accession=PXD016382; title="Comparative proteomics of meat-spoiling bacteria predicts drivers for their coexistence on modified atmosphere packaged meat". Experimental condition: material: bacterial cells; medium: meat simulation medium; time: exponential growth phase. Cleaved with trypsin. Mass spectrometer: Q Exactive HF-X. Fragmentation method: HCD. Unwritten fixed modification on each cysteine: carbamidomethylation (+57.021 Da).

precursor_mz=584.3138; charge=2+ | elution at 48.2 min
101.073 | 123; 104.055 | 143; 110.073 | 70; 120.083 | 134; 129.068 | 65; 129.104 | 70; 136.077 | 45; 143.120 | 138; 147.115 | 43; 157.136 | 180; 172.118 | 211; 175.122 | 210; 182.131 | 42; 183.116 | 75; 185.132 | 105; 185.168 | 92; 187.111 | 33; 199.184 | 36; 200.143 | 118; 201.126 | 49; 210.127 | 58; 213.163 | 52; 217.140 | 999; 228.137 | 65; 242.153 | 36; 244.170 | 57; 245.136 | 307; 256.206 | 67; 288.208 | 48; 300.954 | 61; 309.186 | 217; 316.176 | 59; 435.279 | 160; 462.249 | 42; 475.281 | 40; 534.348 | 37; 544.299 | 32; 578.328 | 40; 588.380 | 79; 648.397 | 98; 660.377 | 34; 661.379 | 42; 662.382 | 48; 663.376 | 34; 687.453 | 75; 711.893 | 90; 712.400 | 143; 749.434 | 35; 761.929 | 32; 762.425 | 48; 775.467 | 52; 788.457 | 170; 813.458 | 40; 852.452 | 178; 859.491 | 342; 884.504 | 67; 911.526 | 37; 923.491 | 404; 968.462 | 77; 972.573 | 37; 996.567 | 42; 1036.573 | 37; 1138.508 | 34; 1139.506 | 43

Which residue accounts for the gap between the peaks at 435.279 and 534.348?
gap=99.069; residue=valine (V); residue mass=99.068

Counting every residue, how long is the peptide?
Residues: 10.

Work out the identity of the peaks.
y1 175.122, y2 288.208, y3 435.279, y4 534.348, y5 648.397, y7 852.452, y8 923.491, y8^2 462.249, y9 1036.573, b2 245.136, b3 316.176, y7-64 788.457, y8-64 859.491, y9-64 972.573, a2 217.140, int. AG-28 101.073, int. AG 129.068, int. LA-28 157.136, int. LA 185.132, int. LAG 242.153, imm M 104.055, imm F 120.083

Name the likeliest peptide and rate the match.
MLAGM(+15.99)NVFIR
Probability: 0.99